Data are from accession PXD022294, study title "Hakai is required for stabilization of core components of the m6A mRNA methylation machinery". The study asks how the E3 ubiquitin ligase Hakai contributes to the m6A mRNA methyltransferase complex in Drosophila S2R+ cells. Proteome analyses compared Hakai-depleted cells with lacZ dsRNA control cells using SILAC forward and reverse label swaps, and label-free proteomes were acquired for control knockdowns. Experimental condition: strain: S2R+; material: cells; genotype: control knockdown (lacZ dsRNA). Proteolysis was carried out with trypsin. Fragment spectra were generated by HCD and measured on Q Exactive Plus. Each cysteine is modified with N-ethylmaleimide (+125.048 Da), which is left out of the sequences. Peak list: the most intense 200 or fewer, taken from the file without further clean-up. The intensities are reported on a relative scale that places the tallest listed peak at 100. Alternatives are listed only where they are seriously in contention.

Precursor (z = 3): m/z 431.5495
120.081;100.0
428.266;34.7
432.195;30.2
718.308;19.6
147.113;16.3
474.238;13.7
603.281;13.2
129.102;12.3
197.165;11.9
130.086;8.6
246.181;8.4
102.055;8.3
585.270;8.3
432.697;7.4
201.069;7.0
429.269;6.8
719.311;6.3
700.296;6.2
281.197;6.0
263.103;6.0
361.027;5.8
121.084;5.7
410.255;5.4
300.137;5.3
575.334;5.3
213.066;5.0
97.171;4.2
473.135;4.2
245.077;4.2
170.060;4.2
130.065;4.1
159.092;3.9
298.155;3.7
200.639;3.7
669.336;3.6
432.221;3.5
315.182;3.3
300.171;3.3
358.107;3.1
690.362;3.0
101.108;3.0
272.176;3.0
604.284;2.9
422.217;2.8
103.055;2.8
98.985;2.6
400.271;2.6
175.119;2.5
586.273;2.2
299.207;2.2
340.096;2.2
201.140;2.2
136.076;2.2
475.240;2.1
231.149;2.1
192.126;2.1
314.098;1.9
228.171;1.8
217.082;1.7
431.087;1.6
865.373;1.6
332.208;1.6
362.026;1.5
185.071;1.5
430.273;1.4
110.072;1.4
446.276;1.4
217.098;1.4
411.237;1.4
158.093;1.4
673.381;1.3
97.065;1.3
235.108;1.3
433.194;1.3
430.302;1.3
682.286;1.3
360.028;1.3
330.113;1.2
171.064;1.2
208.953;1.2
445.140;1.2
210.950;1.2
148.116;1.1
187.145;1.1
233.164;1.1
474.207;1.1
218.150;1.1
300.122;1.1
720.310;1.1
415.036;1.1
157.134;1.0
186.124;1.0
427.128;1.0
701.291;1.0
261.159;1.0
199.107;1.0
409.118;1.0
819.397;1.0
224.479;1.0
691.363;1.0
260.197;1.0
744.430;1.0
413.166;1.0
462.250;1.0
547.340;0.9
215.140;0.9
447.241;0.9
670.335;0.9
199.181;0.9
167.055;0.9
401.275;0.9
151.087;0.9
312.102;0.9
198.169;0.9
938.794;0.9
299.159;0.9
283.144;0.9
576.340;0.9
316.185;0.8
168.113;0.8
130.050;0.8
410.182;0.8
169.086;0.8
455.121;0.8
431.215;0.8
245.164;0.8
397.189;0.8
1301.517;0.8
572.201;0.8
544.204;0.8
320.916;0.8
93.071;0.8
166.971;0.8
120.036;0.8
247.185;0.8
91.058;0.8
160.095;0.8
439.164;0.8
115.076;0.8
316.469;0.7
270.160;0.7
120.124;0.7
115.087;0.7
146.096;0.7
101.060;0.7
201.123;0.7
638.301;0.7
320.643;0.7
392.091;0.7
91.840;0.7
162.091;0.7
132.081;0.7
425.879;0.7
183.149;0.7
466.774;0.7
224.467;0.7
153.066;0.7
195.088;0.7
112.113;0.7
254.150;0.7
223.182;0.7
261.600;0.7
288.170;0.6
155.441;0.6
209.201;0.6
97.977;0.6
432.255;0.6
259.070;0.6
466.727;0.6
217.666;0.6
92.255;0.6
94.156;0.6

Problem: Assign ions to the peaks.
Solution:
m/z 120.081: imm(F)
m/z 428.266: b3
m/z 718.308: y5
m/z 147.113: y1
m/z 474.238: y3
m/z 603.281: y4
m/z 129.102: y1-H2O
m/z 130.086: y1-NH3
m/z 246.181: y2
m/z 102.055: imm(E)
m/z 585.270: y4-H2O
m/z 429.269: b3 M+1
m/z 719.311: y5 M+1
m/z 700.296: y5-H2O
m/z 263.103: internal FD
m/z 121.084: imm(F) M+1
m/z 410.255: b3-H2O
m/z 575.334: b4
m/z 473.135: internal DEC
m/z 245.077: internal DE
m/z 159.092: imm(W)
m/z 298.155: b2-NH3
m/z 315.182: b2
m/z 300.171: internal WI
m/z 358.107: internal EC
m/z 690.362: b5
m/z 101.108: a1
m/z 272.176: internal WI-CO
m/z 604.284: y4 M+1
m/z 400.271: a3
m/z 586.273: y4-H2O M+1
m/z 340.096: internal EC-H2O
m/z 475.240: y3 M+1
m/z 228.171: y2-H2O
m/z 217.082: internal DE-CO
m/z 865.373: y6
m/z 430.273: b3 M+2
m/z 411.237: b3-NH3
m/z 158.093: b2^2
m/z 235.108: internal FD-CO
m/z 330.113: internal EC-CO
m/z 148.116: y1 M+1
m/z 233.164: internal IF-CO
m/z 720.310: y5 M+2
m/z 261.159: internal IF
m/z 819.397: b6
m/z 691.363: b5 M+1
m/z 547.340: a4
m/z 447.241: internal WIF
m/z 401.275: a3 M+1
m/z 299.159: b2-NH3 M+1
m/z 576.340: b4 M+1
m/z 316.185: b2 M+1
m/z 455.121: internal DEC-H2O
m/z 572.201: internal DECV
m/z 247.185: y2 M+1
m/z 160.095: imm(W) M+1
m/z 425.879: precursor-NH3^3
m/z 288.170: b4^2

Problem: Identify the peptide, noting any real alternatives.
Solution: KWIFDECVK, 99%

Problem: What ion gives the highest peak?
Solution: The identity of the m/z 120.081 peak is imm(F): the immonium ion of phenylalanine.

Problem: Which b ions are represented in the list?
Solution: b2, b3, b4, b5 and b6.

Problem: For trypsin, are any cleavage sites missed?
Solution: 1 found, after K1.

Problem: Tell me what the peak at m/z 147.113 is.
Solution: m/z 147.113 is assigned as y1, that is, the last residue (K), charge 1+.